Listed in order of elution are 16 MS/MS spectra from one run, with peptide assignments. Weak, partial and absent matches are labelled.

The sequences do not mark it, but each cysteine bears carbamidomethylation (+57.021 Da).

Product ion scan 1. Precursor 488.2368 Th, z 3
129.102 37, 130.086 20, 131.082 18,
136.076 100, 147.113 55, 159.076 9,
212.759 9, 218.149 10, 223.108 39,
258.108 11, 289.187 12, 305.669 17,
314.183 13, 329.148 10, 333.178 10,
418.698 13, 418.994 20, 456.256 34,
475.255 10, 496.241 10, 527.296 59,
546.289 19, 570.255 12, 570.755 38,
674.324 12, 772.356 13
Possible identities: unidentified
Observed mass: 1461.689 Da

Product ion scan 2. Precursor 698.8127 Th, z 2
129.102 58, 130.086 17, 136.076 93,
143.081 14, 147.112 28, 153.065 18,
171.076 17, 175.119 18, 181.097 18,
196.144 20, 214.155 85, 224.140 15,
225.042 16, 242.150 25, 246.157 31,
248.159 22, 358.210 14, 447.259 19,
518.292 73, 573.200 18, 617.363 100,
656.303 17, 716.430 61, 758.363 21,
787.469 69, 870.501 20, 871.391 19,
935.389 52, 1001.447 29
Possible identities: no confident match
Observed mass: 1395.611 Da
A peptide near this m/z would explain some peaks: ESGSTM(ox)AVVAAQTK/2 at m/z 698.34, with y1 at 147.112 | y2 at 248.159 | y4 at 447.259 | y5 at 518.292 | y6 at 617.363 | y7 at 716.430 | y8 at 787.469

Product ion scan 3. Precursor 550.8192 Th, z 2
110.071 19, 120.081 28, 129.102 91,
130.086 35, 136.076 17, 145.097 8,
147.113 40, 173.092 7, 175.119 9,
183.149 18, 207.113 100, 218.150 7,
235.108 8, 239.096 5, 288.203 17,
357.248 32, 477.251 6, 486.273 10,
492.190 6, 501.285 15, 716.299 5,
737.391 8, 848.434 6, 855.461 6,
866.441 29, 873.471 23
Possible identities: none found
Observed mass: 1099.624 Da

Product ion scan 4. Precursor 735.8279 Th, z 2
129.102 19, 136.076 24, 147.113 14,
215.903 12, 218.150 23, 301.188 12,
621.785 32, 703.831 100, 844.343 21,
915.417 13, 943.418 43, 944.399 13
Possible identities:
1. (ac)-ADSREENVYM(ox)AK	fairly confident
Monoisotopic mass: 1469.6457 Da
Organism: Solanum lycopersicum
Observed mass: 1469.641 Da
Order not fixed by the main ion series: A1-D2, S3-N7, Y9-M10
Fragment matches: y1-H2O at 129.102 | imm. Y at 136.076 | y1 at 147.113 | y2 at 218.150 | y3-CH4SO at 301.188 | y10²⁺ at 621.785 | prec-CH4SO²⁺ at 703.831 | b7 at 844.343 | a8 at 915.417 | b8 at 943.418

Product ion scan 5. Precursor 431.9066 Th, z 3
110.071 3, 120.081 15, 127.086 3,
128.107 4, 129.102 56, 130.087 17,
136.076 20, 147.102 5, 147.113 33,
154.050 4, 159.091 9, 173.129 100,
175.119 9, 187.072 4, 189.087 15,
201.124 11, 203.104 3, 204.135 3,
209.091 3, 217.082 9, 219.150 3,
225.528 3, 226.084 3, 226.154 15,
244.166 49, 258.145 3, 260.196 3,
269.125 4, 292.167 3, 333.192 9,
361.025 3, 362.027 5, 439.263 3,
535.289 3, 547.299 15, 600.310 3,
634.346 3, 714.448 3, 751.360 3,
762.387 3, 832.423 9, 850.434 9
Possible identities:
1. SLSEYKDKVPK	fairly confident
Monoisotopic mass: 1292.6976 Da
Organism: Solanum lycopersicum
Observed mass: 1292.698 Da
Order not fixed by the main ion series: S1-L2, S3-E4, K6-V9
Fragment matches: y1-H2O at 129.102 | y1-NH3 at 130.087 | imm. Y at 136.076 | y1 at 147.113 | a2 at 173.129 | internal SE-CO at 189.087 | b2 at 201.124 | internal SE at 217.082 | y2-H2O at 226.154 | y2 at 244.166 | internal YK at 292.167 | y7²⁺ at 439.263 | internal YKDK at 535.289 | y9²⁺ at 547.299 | y6 at 714.448

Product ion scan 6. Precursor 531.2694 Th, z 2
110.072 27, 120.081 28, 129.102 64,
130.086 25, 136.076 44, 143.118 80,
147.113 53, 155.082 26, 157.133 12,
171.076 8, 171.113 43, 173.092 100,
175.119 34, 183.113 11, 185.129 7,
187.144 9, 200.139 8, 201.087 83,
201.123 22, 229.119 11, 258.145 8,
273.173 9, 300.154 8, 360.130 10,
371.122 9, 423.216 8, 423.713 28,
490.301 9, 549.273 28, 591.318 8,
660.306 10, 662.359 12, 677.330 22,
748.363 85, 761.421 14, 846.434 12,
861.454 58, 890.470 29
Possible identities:
1. AELAQCLEK	confident
Monoisotopic mass: 1060.5223 Da
Organism: Solanum lycopersicum
Observed mass: 1060.524 Da
Order not fixed by the main ion series: A1-E2, C6-E8
Fragment matches: y1-H2O at 129.102 | y1-NH3 at 130.086 | y1 at 147.113 | internal LA-CO at 157.133 | a2 at 173.092 | internal LA at 185.129 | b2 at 201.087 | y2-H2O at 258.145 | y4 at 549.273 | y5-NH3 at 660.306 | y5 at 677.330 | y6 at 748.363 | y7 at 861.454

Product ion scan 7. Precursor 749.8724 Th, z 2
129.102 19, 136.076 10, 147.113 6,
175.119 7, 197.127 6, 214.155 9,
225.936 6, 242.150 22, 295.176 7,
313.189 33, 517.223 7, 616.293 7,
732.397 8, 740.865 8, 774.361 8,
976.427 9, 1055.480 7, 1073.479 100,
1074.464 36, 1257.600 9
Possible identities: no reliable match
Observed mass: 1497.730 Da

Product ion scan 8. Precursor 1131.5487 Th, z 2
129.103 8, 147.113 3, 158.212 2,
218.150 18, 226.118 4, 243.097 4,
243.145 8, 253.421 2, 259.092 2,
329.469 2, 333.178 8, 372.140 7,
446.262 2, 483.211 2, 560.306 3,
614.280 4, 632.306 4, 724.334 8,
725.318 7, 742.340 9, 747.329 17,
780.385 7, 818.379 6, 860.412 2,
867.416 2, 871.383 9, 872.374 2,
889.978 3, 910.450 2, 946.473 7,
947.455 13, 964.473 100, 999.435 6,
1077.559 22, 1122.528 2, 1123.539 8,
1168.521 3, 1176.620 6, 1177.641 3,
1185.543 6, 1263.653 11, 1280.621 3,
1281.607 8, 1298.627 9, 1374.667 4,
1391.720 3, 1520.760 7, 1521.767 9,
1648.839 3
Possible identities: unassigned
Observed mass: 2261.083 Da

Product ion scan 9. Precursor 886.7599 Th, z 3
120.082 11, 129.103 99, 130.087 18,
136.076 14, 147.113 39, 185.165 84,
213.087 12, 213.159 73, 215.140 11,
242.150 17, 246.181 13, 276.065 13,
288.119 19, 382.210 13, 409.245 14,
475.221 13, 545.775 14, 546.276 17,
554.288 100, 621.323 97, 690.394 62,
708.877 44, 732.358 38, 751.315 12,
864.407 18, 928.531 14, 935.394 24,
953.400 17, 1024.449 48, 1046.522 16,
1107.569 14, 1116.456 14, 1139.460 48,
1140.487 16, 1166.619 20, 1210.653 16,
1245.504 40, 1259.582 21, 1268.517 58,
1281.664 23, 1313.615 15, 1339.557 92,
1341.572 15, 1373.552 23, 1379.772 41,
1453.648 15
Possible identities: unknown
Observed mass: 2657.258 Da

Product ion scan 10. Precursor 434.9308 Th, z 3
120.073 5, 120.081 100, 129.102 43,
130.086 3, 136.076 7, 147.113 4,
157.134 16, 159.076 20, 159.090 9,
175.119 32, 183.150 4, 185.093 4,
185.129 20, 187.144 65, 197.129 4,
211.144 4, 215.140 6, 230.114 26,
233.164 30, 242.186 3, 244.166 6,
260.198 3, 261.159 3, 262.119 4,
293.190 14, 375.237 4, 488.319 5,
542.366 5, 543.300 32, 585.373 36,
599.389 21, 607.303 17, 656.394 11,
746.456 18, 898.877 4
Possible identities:
1. TLTGALFGGLKPK	fairly confident
Monoisotopic mass: 1301.7707 Da
Observed mass: 1301.771 Da
Order not fixed by the main ion series: T1-L2, T3-L6, G9-K11
Fragment matches: imm. F at 120.081 | y1-H2O at 129.102 | y1-NH3 at 130.086 | y1 at 147.113 | a2 at 187.144 | b2-H2O at 197.129 | b2 at 215.140 | internal TGA at 230.114 | y2 at 244.166 | internal FGG at 262.119 | y5 at 542.366 | y6 at 599.389 | y7 at 746.456

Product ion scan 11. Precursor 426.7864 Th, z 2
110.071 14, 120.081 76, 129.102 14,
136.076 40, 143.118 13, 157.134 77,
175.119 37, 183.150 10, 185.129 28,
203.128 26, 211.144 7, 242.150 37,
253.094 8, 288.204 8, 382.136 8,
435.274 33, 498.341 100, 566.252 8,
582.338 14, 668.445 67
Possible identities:
1. QILPLLR	tentative
2. LQLPLLR	doubtful
3. LALGLPLR	doubtful
More than one peptide fits the precursor and some of the fragments.
Observed mass: 851.558 Da
Fragment matches under the best match: y1 at 175.119 | b2 at 242.150 | y2 at 288.204 | y4 at 498.341

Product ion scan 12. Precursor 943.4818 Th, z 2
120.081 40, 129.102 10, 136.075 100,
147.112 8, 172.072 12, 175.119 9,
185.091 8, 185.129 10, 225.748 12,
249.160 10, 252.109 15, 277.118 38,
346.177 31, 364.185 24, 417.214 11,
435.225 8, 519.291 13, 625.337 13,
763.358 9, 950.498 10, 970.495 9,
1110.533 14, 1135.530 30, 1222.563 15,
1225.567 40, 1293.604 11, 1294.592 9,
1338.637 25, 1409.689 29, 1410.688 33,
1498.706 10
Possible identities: not identified
Observed mass: 1884.949 Da

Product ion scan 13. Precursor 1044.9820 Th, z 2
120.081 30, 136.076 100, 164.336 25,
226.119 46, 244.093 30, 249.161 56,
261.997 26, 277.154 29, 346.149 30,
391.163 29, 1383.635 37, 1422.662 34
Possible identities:
1. YLDQFYMLYDDFNITK	tentative
Observed mass: 2087.949 Da
Fragment matches: imm. F at 120.081 | imm. Y at 136.076 | internal DQ at 244.093 | a2 at 249.161 | b2 at 277.154 | internal DQF at 391.163 | y11 at 1422.662

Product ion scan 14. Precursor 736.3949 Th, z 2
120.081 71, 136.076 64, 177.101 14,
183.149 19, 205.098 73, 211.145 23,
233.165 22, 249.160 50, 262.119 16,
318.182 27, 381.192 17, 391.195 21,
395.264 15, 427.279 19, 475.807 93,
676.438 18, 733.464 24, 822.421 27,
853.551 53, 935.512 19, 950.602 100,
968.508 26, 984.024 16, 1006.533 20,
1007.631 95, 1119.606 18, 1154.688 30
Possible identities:
1. IYNIFADFVLEK	tentative
Observed mass: 1470.775 Da
Fragment matches: imm. F at 120.081 | imm. Y at 136.076 | a2 at 249.160 | b3 at 391.195 | y8 at 968.508
Probably mixed in: GFIFGPPIALAIGAK/2 at m/z 736.44, with b2 at 205.098 | b3 at 318.182 | y9 at 853.551 | y10 at 950.602 | y11 at 1007.631 | y12 at 1154.688

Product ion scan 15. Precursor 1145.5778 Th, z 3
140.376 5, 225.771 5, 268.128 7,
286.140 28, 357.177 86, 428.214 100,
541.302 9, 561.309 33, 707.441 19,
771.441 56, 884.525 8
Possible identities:
1. AQLDGNQKLLEFVHTLEASCIGTIESGKM(ox)TK	tentative
Observed mass: 3433.712 Da
Fragment matches: internal LDG at 286.140 | internal QLD at 357.177 | b4 at 428.214 | b10²⁺ at 541.302

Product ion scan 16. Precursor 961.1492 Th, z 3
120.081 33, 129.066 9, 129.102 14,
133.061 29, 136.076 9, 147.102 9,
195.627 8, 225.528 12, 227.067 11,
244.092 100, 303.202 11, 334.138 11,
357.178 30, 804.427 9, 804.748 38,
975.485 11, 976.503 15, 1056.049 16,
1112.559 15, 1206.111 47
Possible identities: unidentified
Observed mass: 2880.426 Da

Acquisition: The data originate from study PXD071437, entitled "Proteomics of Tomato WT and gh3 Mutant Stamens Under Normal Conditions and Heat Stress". Taxon: Solanum lycopersicum. Stamens ground, lysed in SDT buffer, FASP tryptic digestion, nano-UPLC coupled to Q Exactive Plus orbitrap mass spectrometer. Experimental condition: strain: Micro-Tom; material: stamens from 10 mm floral buds. Digestion of the proteins employed trypsin.